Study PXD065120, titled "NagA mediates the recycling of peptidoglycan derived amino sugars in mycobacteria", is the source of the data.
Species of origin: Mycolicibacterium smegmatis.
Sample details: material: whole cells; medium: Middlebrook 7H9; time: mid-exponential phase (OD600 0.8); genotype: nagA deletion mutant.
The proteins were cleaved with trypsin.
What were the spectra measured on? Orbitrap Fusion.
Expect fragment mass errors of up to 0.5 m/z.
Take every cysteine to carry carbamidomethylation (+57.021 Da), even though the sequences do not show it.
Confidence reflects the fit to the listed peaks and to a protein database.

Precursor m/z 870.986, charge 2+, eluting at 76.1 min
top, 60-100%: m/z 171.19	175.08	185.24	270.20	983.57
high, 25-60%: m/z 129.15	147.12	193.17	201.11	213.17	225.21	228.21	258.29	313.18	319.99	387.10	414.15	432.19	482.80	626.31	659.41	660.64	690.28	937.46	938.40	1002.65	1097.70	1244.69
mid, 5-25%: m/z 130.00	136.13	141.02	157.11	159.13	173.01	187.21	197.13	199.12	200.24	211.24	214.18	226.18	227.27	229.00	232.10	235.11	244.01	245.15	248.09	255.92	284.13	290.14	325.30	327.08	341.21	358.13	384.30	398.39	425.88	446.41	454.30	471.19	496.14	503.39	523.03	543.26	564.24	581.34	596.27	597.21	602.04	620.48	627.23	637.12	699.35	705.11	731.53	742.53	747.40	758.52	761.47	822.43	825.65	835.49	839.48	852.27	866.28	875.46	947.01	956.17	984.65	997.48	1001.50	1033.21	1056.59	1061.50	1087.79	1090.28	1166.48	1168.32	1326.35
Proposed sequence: VAVVQFNPQVGVENLK
Chance of being right: 0.99
Other possibilities: none
Modified residues: none
Chemical formula: C79H129N21O23
Calculated mass: 1739.9570 Da
Backbone bonds with an ion: 8 of 15
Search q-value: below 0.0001
Protein: Carbon-nitrogen hydrolase family protein (MSMEG_2988, A0QWL8)
Residues: 14-29
Observed mass: 1739.957 Da
Residues whose order the peaks leave open: V1-A2, V4-Q5, P8-V10, G11-V12, E13-L15
What each peak is: 129.15 = y1-H2O | 147.12 = y1 | 171.19 = b2 | 270.20 = b3 | 341.21 = a4 | 503.39 = y4 | 626.31 = b6-H2O | 659.41 = y6 | 758.52 = y7 or b7 | 983.57 = y9 | 984.65 = y9 iso1 | 1097.70 = y10 | 1244.69 = y11